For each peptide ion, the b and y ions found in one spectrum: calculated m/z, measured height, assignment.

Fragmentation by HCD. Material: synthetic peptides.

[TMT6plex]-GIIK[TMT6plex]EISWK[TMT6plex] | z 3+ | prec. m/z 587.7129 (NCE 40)
MZ=287.192, RelativeIntensity=46, id=b1 | MZ=376.276, RelativeIntensity=86, id=y1 | MZ=400.276, RelativeIntensity=68, id=b2 | MZ=435.812, RelativeIntensity=22, id=b4(2+) | MZ=500.334, RelativeIntensity=100, id=b5(2+) | MZ=513.360, RelativeIntensity=40, id=b3 | MZ=556.876, RelativeIntensity=37, id=b6(2+) | MZ=562.355, RelativeIntensity=52, id=y2 |
MZ=600.392, RelativeIntensity=46, id=b7(2+) | MZ=624.889, RelativeIntensity=24, id=y6(2+) | MZ=649.387, RelativeIntensity=95, id=y3 | MZ=681.431, RelativeIntensity=27, id=y7(2+) | MZ=693.431, RelativeIntensity=10, id=b8(2+) | MZ=737.974, RelativeIntensity=9, id=y8(2+) | MZ=762.471, RelativeIntensity=44, id=y4 | MZ=870.618, RelativeIntensity=6, id=b4 |
MZ=891.514, RelativeIntensity=35, id=y5 | MZ=999.660, RelativeIntensity=15, id=b5 | MZ=1112.744, RelativeIntensity=7, id=b6 | MZ=1199.776, RelativeIntensity=7, id=b7 | MZ=1248.772, RelativeIntensity=7, id=y6

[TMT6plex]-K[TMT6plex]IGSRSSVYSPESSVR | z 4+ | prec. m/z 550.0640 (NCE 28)
MZ=175.119, RelativeIntensity=29, id=y1 | MZ=294.218, RelativeIntensity=8, id=b1(2+) | MZ=334.227, RelativeIntensity=10, id=b5(3+) | MZ=337.677, RelativeIntensity=65, id=y6(2+) | MZ=350.760, RelativeIntensity=4, id=b2(2+) | MZ=361.219, RelativeIntensity=3, id=y3 | MZ=363.238, RelativeIntensity=6, id=b6(3+) | MZ=381.193, RelativeIntensity=11, id=y7(2+) |
MZ=392.248, RelativeIntensity=6, id=b7(3+) | MZ=425.271, RelativeIntensity=9, id=b8(3+) | MZ=448.251, RelativeIntensity=35, id=y4 | MZ=479.626, RelativeIntensity=30, id=b9(3+) | MZ=508.636, RelativeIntensity=100, id=b10(3+) | MZ=577.294, RelativeIntensity=12, id=y5 | MZ=584.002, RelativeIntensity=70, id=b12(3+) | MZ=613.012, RelativeIntensity=12, id=b13(3+) |
MZ=637.403, RelativeIntensity=8, id=b8(2+) | MZ=642.023, RelativeIntensity=14, id=b14(3+) | MZ=674.347, RelativeIntensity=39, id=y6 | MZ=675.046, RelativeIntensity=9, id=b15(3+) | MZ=718.935, RelativeIntensity=9, id=b9(2+) | MZ=749.368, RelativeIntensity=3, id=y14(2+) | MZ=761.379, RelativeIntensity=10, id=y7 | MZ=762.451, RelativeIntensity=20, id=b10(2+) |
MZ=805.910, RelativeIntensity=3, id=y15(2+) | MZ=875.499, RelativeIntensity=3, id=b12(2+) | MZ=924.442, RelativeIntensity=5, id=y8 | MZ=962.531, RelativeIntensity=3, id=b14(2+) | MZ=1023.511, RelativeIntensity=2, id=y9

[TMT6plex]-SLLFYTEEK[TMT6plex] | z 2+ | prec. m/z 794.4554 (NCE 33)
MZ=317.202, RelativeIntensity=52, id=b1 | MZ=376.276, RelativeIntensity=50, id=y1 | MZ=430.286, RelativeIntensity=84, id=b2 | MZ=505.318, RelativeIntensity=39, id=y2 | MZ=543.370, RelativeIntensity=100, id=b3 | MZ=634.361, RelativeIntensity=25, id=y3 | MZ=690.439, RelativeIntensity=70, id=b4 | MZ=735.409, RelativeIntensity=53, id=y4 |
MZ=853.502, RelativeIntensity=36, id=b5 | MZ=898.472, RelativeIntensity=64, id=y5 | MZ=954.550, RelativeIntensity=17, id=b6 | MZ=1045.540, RelativeIntensity=78, id=y6 | MZ=1083.592, RelativeIntensity=19, id=b7 | MZ=1158.624, RelativeIntensity=40, id=y7 | MZ=1212.635, RelativeIntensity=21, id=b8 | MZ=1271.708, RelativeIntensity=17, id=y8

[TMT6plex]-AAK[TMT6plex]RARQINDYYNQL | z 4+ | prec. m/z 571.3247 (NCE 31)
MZ=132.102, RelativeIntensity=15, id=y1 | MZ=260.160, RelativeIntensity=4, id=y2 | MZ=374.203, RelativeIntensity=1, id=y3 | MZ=489.981, RelativeIntensity=2, id=b9(3+) | MZ=528.323, RelativeIntensity=93, id=b10(3+) | MZ=582.677, RelativeIntensity=38, id=b11(3+) | MZ=637.032, RelativeIntensity=45, id=b12(3+) | MZ=675.046, RelativeIntensity=100, id=b13(3+) |
MZ=717.732, RelativeIntensity=27, id=b14(3+) | MZ=791.981, RelativeIntensity=2, id=b10(2+) | MZ=873.512, RelativeIntensity=2, id=b11(2+) | MZ=1012.065, RelativeIntensity=2, id=b13(2+)

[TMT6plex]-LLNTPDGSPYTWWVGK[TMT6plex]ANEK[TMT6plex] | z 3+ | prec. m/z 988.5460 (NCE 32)
MZ=343.254, RelativeIntensity=82, id=b1 | MZ=376.276, RelativeIntensity=72, id=y1 | MZ=456.338, RelativeIntensity=71, id=b2 | MZ=505.318, RelativeIntensity=22, id=y2 | MZ=552.843, RelativeIntensity=50, id=y6(2+) | MZ=570.381, RelativeIntensity=60, id=b3 | MZ=602.377, RelativeIntensity=27, id=y7(2+) | MZ=619.361, RelativeIntensity=23, id=y3 |
MZ=671.429, RelativeIntensity=100, id=b4 | MZ=690.398, RelativeIntensity=45, id=y4 | MZ=695.416, RelativeIntensity=54, id=y8(2+) | MZ=788.456, RelativeIntensity=30, id=y9(2+) | MZ=838.980, RelativeIntensity=27, id=y10(2+) | MZ=883.509, RelativeIntensity=82, id=b6 | MZ=940.530, RelativeIntensity=12, id=b7 | MZ=969.038, RelativeIntensity=51, id=y12(2+) |
MZ=1027.562, RelativeIntensity=62, id=b8 | MZ=1041.065, RelativeIntensity=90, id=y14(2+) | MZ=1104.678, RelativeIntensity=89, id=y6 | MZ=1137.620, RelativeIntensity=20, id=b16(2+) | MZ=1147.104, RelativeIntensity=65, id=y16(2+) | MZ=1197.628, RelativeIntensity=10, id=y17(2+) | MZ=1203.746, RelativeIntensity=35, id=y7 | MZ=1254.650, RelativeIntensity=13, id=y18(2+) |
MZ=1311.192, RelativeIntensity=19, id=y19(2+) | MZ=1389.825, RelativeIntensity=25, id=y8

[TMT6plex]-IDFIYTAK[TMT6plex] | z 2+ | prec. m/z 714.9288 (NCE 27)
MZ=343.254, RelativeIntensity=57, id=b1 | MZ=376.276, RelativeIntensity=96, id=y1 | MZ=447.313, RelativeIntensity=29, id=y2 | MZ=458.281, RelativeIntensity=100, id=b2 | MZ=548.361, RelativeIntensity=34, id=y3 | MZ=605.350, RelativeIntensity=35, id=b3 | MZ=711.424, RelativeIntensity=62, id=y4 | MZ=718.434, RelativeIntensity=42, id=b4 |
MZ=824.508, RelativeIntensity=20, id=y5 | MZ=881.497, RelativeIntensity=21, id=b5 | MZ=971.576, RelativeIntensity=73, id=y6 | MZ=982.545, RelativeIntensity=12, id=b6 | MZ=1086.603, RelativeIntensity=44, id=y7

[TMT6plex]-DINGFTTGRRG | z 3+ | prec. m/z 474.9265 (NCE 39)
MZ=223.135, RelativeIntensity=8, id=y4(2+) | MZ=232.140, RelativeIntensity=11, id=y2 | MZ=273.659, RelativeIntensity=5, id=y5(2+) | MZ=324.183, RelativeIntensity=7, id=y6(2+) | MZ=345.197, RelativeIntensity=84, id=b1 | MZ=388.242, RelativeIntensity=5, id=y3 | MZ=426.228, RelativeIntensity=22, id=y8(2+) | MZ=458.281, RelativeIntensity=62, id=b2 |
MZ=483.249, RelativeIntensity=19, id=y9(2+) | MZ=539.791, RelativeIntensity=52, id=y10(2+) | MZ=546.311, RelativeIntensity=9, id=y5 | MZ=572.324, RelativeIntensity=37, id=b3 | MZ=629.346, RelativeIntensity=100, id=b4 | MZ=647.358, RelativeIntensity=13, id=y6 | MZ=776.414, RelativeIntensity=13, id=b5

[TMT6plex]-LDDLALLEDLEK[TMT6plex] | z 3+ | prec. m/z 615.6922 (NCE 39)
MZ=343.254, RelativeIntensity=6, id=b1 | MZ=376.276, RelativeIntensity=51, id=y1 | MZ=458.281, RelativeIntensity=5, id=b2 | MZ=505.318, RelativeIntensity=54, id=y2 | MZ=573.308, RelativeIntensity=25, id=b3 | MZ=618.402, RelativeIntensity=26, id=y3 | MZ=686.392, RelativeIntensity=29, id=b4 | MZ=733.429, RelativeIntensity=24, id=y4 |
MZ=757.429, RelativeIntensity=100, id=b5 | MZ=862.472, RelativeIntensity=21, id=y5 | MZ=870.513, RelativeIntensity=59, id=b6 | MZ=975.556, RelativeIntensity=5, id=y6 | MZ=1227.667, RelativeIntensity=7, id=b9

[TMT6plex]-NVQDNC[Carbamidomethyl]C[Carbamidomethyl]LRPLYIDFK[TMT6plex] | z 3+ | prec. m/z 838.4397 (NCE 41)
MZ=344.213, RelativeIntensity=100, id=b1 | MZ=376.276, RelativeIntensity=37, id=y1 | MZ=443.282, RelativeIntensity=84, id=b2 | MZ=523.344, RelativeIntensity=17, id=y2 | MZ=571.340, RelativeIntensity=78, id=b3 | MZ=638.371, RelativeIntensity=4, id=y3 | MZ=640.882, RelativeIntensity=25, id=y8(2+) | MZ=686.367, RelativeIntensity=91, id=b4 |
MZ=697.424, RelativeIntensity=3, id=y9(2+) | MZ=751.455, RelativeIntensity=3, id=y4 | MZ=777.439, RelativeIntensity=15, id=y10(2+) | MZ=800.410, RelativeIntensity=50, id=b5 | MZ=914.518, RelativeIntensity=6, id=y5 | MZ=960.441, RelativeIntensity=21, id=b6 | MZ=971.989, RelativeIntensity=2, id=y13(2+) | MZ=1120.471, RelativeIntensity=20, id=b7 |
MZ=1124.655, RelativeIntensity=14, id=y7 | MZ=1233.555, RelativeIntensity=7, id=b8 | MZ=1280.756, RelativeIntensity=52, id=y8 | MZ=1393.840, RelativeIntensity=4, id=y9 | MZ=1553.871, RelativeIntensity=2, id=y10

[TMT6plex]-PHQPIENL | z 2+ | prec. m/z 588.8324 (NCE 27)
MZ=132.102, RelativeIntensity=4, id=y1 | MZ=246.145, RelativeIntensity=24, id=y2 | MZ=345.200, RelativeIntensity=16, id=b4(2+) | MZ=375.187, RelativeIntensity=10, id=y3 | MZ=401.742, RelativeIntensity=48, id=b5(2+) | MZ=464.282, RelativeIntensity=23, id=b2 | MZ=466.264, RelativeIntensity=82, id=b6(2+) | MZ=523.285, RelativeIntensity=96, id=b7(2+) |
MZ=585.324, RelativeIntensity=45, id=y5 | MZ=592.340, RelativeIntensity=100, id=b3 | MZ=689.393, RelativeIntensity=2, id=b4 | MZ=713.383, RelativeIntensity=5, id=y6 | MZ=802.477, RelativeIntensity=31, id=b5 | MZ=931.520, RelativeIntensity=28, id=b6 | MZ=1045.563, RelativeIntensity=2, id=b7

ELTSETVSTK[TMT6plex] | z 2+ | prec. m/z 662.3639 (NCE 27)
MZ=243.134, RelativeIntensity=11, id=b2 | MZ=344.182, RelativeIntensity=8, id=b3 | MZ=376.276, RelativeIntensity=31, id=y1 | MZ=477.323, RelativeIntensity=26, id=y2 | MZ=541.301, RelativeIntensity=4, id=y8(2+) | MZ=560.256, RelativeIntensity=5, id=b5 | MZ=564.355, RelativeIntensity=100, id=y3 | MZ=760.372, RelativeIntensity=3, id=b7 |
MZ=764.472, RelativeIntensity=47, id=y5 | MZ=893.514, RelativeIntensity=13, id=y6 | MZ=980.546, RelativeIntensity=13, id=y7 | MZ=1081.594, RelativeIntensity=8, id=y8

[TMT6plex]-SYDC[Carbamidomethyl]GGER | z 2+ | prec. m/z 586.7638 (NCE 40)
MZ=175.119, RelativeIntensity=59, id=y1 | MZ=317.202, RelativeIntensity=15, id=b1 | MZ=418.204, RelativeIntensity=5, id=y4 | MZ=480.266, RelativeIntensity=10, id=b2 | MZ=578.235, RelativeIntensity=100, id=y5 | MZ=595.292, RelativeIntensity=74, id=b3 | MZ=693.262, RelativeIntensity=7, id=y6 | MZ=755.323, RelativeIntensity=12, id=b4 |
MZ=812.345, RelativeIntensity=11, id=b5 | MZ=856.325, RelativeIntensity=10, id=y7 | MZ=869.366, RelativeIntensity=22, id=b6 | MZ=998.409, RelativeIntensity=20, id=b7

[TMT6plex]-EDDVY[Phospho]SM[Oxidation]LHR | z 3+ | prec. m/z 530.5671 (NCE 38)
MZ=156.593, RelativeIntensity=3, id=y2(2+) | MZ=175.119, RelativeIntensity=29, id=y1 | MZ=213.135, RelativeIntensity=3, id=y3(2+) | MZ=286.652, RelativeIntensity=2, id=y4(2+) | MZ=312.178, RelativeIntensity=25, id=y2 | MZ=330.168, RelativeIntensity=5, id=y5(2+) | MZ=359.213, RelativeIntensity=4, id=b1 | MZ=425.262, RelativeIntensity=20, id=y3 |
MZ=451.683, RelativeIntensity=2, id=y6(2+) | MZ=474.240, RelativeIntensity=15, id=b2 | MZ=501.217, RelativeIntensity=2, id=y7(2+) | MZ=572.297, RelativeIntensity=3, id=y4 | MZ=589.267, RelativeIntensity=100, id=b3 | MZ=659.329, RelativeIntensity=12, id=y5 | MZ=688.335, RelativeIntensity=48, id=b4 | MZ=902.359, RelativeIntensity=4, id=y6 |
MZ=931.365, RelativeIntensity=6, id=b5 | MZ=1018.397, RelativeIntensity=2, id=b6

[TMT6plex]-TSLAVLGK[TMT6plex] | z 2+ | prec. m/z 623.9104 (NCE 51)
MZ=331.218, RelativeIntensity=51, id=b1 | MZ=376.276, RelativeIntensity=17, id=y1 | MZ=418.250, RelativeIntensity=100, id=b2 | MZ=433.297, RelativeIntensity=30, id=y2 | MZ=531.334, RelativeIntensity=86, id=b3 | MZ=546.381, RelativeIntensity=18, id=y3 | MZ=602.371, RelativeIntensity=74, id=b4 | MZ=645.450, RelativeIntensity=6, id=y4 |
MZ=701.440, RelativeIntensity=10, id=b5 | MZ=716.487, RelativeIntensity=4, id=y5